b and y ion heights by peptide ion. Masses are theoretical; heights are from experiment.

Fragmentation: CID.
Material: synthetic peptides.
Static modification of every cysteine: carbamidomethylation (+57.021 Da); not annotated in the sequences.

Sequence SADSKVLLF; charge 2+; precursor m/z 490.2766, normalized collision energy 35
159.076 120 b(2)+
166.086 410 y(1)+
274.103 70 b(3)+
279.170 280 y(2)+
351.195 10 b(7)++
361.135 70 b(4)+
392.254 40 y(3)+
407.737 260 b(8)++
411.242 20 y(7)++
446.761 20 y(8)++
588.299 70 b(6)+
619.418 50 y(5)+
701.383 380 b(7)+
706.450 130 y(6)+
814.467 999 b(8)+
821.477 609 y(7)+

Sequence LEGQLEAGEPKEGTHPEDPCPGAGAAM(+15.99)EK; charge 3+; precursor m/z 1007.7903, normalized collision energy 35
428.214 30 b(4)+
494.228 20 y(4)+
541.298 30 b(5)+
552.744 30 y(11)++
610.258 20 y(12)++
622.286 40 y(6)+
670.341 30 b(6)+
693.324 10 y(7)+
723.305 160 y(14)++
741.378 40 b(7)+
788.884 120 b(15)++
791.835 20 y(15)++
798.399 20 b(8)+
837.410 30 b(16)++
847.398 150 y(9)+
870.869 70 y(17)++
901.931 50 b(17)++
927.442 500 b(9)+
935.391 20 y(18)++
959.445 999 b(18)++
1047.965 360 y(20)++
1087.987 60 b(20)++
1104.481 779 y(11)+
1112.486 40 y(21)++
1136.513 20 b(21)++
1140.997 230 y(22)++
1165.024 10 b(22)++
1176.515 300 y(23)++
1200.542 30 b(23)++
1219.508 50 y(12)+
1241.036 210 y(24)++
1264.572 30 b(25)++
1281.632 50 b(12)+
1297.578 150 y(25)++
1300.090 20 b(26)++
1373.608 20 b(27)++
1390.119 50 y(27)++
1438.129 30 b(28)++
1439.701 40 b(14)+
1445.604 140 y(14)+
1576.760 110 b(15)+
1917.882 20 b(18)+

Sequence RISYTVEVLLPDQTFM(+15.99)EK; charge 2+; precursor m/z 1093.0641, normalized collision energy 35
720.404 34 b(6)+
782.900 68 y(13)++
799.365 102 y(6)+
833.424 17 y(14)++
849.446 152 b(7)+
914.392 34 y(7)+
948.515 152 b(8)+
1011.445 610 y(8)+
1015.014 51 y(17)++
1020.011 17 b(17)++
1061.599 474 b(9)+
1124.529 135 y(9)+
1174.683 999 b(10)+
1237.613 102 y(10)+
1336.682 68 y(11)+
1386.763 322 b(12)+
1465.724 51 y(12)+
1514.821 51 b(13)+
1615.869 17 b(14)+
1762.937 51 b(15)+

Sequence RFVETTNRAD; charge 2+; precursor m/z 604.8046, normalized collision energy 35
205.082 30 y(2)+
304.177 30 b(2)+
361.183 30 y(3)+
403.245 100 b(3)+
424.717 10 b(7)++
453.220 40 y(8)++
475.226 70 y(4)+
502.767 999 b(8)++
526.754 70 y(9)++
532.288 440 b(4)+
538.286 789 b(9)++
576.274 140 y(5)+
633.336 120 b(5)+
677.321 380 y(6)+
734.383 140 b(6)+
806.364 80 y(7)+
848.426 150 b(7)+
905.432 130 y(8)+
1052.501 280 y(9)+

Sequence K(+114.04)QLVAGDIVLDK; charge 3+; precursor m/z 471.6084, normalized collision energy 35
147.113 70 y(1)+
186.106 30 b(2)++
237.650 20 y(4)++
262.140 370 y(2)+
292.182 390 b(4)++
294.192 170 y(5)++
327.700 460 b(5)++
351.705 120 y(6)++
356.211 230 b(6)++
371.204 130 b(2)+
375.224 669 y(3)+
380.216 440 y(7)++
413.725 480 b(7)++
415.735 999 y(8)++
465.269 160 y(9)++
484.288 260 b(3)+
519.801 739 b(9)++
521.811 100 y(10)++
576.343 260 b(10)++
583.356 679 b(4)+
587.376 260 y(5)+
633.856 160 b(11)++
654.393 360 b(5)+
702.403 210 y(6)+
711.415 80 b(6)+
759.425 559 y(7)+
826.442 300 b(7)+
830.462 490 y(8)+
929.530 20 y(9)+
939.526 30 b(8)+

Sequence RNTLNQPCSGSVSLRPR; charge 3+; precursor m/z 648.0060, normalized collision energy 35
214.640 24 y(3)++
243.145 48 b(4)++
271.151 71 b(2)+
272.172 238 y(2)+
300.167 71 b(5)++
314.698 95 y(5)++
364.232 119 y(6)++
372.199 95 b(3)+
407.748 71 y(7)++
412.722 95 b(7)++
428.273 48 y(3)+
436.259 119 y(8)++
479.775 119 y(9)++
485.283 262 b(4)+
492.738 48 b(8)++
536.254 48 b(9)++
541.357 143 y(4)+
559.790 71 y(10)++
564.764 143 b(10)++
599.326 595 b(5)+
608.317 761 y(11)++
628.389 642 y(5)+
657.815 71 b(12)++
672.346 166 y(12)++
701.331 71 b(13)++
727.457 999 y(6)+
729.368 214 y(13)++
785.910 48 y(14)++
814.489 119 y(7)+
824.437 71 b(7)+
835.923 309 b(15)++
836.433 619 y(15)++
871.511 190 y(8)+
884.450 309 b(16)++
893.455 904 y(16)++
958.543 143 y(9)+
984.468 95 b(8)+
1071.500 48 b(9)+
1118.573 24 y(10)+
1128.521 24 b(10)+
1215.626 71 y(11)+

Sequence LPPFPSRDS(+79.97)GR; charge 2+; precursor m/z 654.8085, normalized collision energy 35
211.144 60 b(2)+
232.140 70 y(2)+
308.197 30 b(3)+
379.153 30 y(6)++
398.229 10 b(7)++
399.139 80 y(3)+
427.679 100 y(7)++
455.265 160 b(4)+
501.214 509 y(8)++
514.166 40 y(4)+
539.242 160 b(9)++
549.740 999 y(9)++
552.318 30 b(5)+
567.753 130 b(10)++
598.266 899 y(10)++
639.350 30 b(6)+
670.267 10 y(5)+
854.352 240 y(7)+
910.478 150 b(8)+
1001.420 150 y(8)+
1098.473 330 y(9)+
1134.498 20 b(10)+

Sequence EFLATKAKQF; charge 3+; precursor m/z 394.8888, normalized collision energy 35
166.086 120 y(1)+
247.142 10 y(4)++
277.118 30 b(2)+
294.145 30 y(2)+
311.190 200 y(5)++
345.695 20 b(6)++
361.713 639 y(6)++
381.213 60 b(7)++
397.232 999 y(7)++
422.240 30 y(3)+
445.261 20 b(8)++
453.774 270 y(8)++
493.277 110 y(4)+
509.290 50 b(9)++
527.308 20 y(9)++
621.372 50 y(5)+